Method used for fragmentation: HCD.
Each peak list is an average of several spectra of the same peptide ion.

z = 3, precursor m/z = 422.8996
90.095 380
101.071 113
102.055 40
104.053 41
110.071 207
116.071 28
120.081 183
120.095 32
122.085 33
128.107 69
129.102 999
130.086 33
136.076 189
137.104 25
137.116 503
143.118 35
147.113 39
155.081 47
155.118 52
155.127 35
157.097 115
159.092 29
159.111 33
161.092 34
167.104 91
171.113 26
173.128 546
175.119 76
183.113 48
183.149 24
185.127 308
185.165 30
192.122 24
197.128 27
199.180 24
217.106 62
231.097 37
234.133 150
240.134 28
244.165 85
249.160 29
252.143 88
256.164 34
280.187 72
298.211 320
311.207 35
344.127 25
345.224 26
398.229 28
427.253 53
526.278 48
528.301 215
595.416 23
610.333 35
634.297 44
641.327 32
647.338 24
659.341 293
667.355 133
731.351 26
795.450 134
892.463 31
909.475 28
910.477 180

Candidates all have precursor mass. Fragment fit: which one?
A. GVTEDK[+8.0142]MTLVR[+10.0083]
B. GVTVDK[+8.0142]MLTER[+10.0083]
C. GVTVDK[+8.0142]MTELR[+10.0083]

(C)
The matched b and y ions number 2 for A, 7 for B and 9 for C.

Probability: 0.99
Fragment annotation:
- 102.055: imm(E)
- 104.053: imm(M)
- 129.102: a2
- 157.097: b2
- 185.127: y1
- 231.097: TE internal
- 240.134: b3-H2O
- 252.143: DK[+8.0142] internal
- 298.211: y2
- 398.229: y6++
- 427.253: y3
- 528.301: y4
- 641.327: y5-H2O
- 659.341: y5
- 795.450: y6
- 892.463: y7-H2O
- 910.477: y7